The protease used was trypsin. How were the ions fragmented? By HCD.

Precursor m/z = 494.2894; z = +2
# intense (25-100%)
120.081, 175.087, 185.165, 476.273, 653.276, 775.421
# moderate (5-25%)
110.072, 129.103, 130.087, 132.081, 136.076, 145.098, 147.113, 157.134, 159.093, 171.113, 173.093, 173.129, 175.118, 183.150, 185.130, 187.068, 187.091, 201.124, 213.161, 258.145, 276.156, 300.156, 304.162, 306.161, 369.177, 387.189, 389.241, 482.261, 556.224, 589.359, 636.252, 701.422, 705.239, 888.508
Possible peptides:
1. VLGEISLEK [very high, 99%]
Modifications: none
Chemical formula: C44H78N10O15
Mass error: -0.6 ppm
Cleavages seen: 7 of 8
Assignments:
129.103	y1-H2O
130.087	y1-NH3
147.113	y1
171.113	LG internal
173.129	IS-CO internal
185.165	a2
201.124	IS internal
213.161	b2
258.145	y2-H2O
276.156	y2
300.156	LGE internal
387.189	GEIS internal
389.241	y3
476.273	y4
589.359	y5
775.421	y7
888.508	y8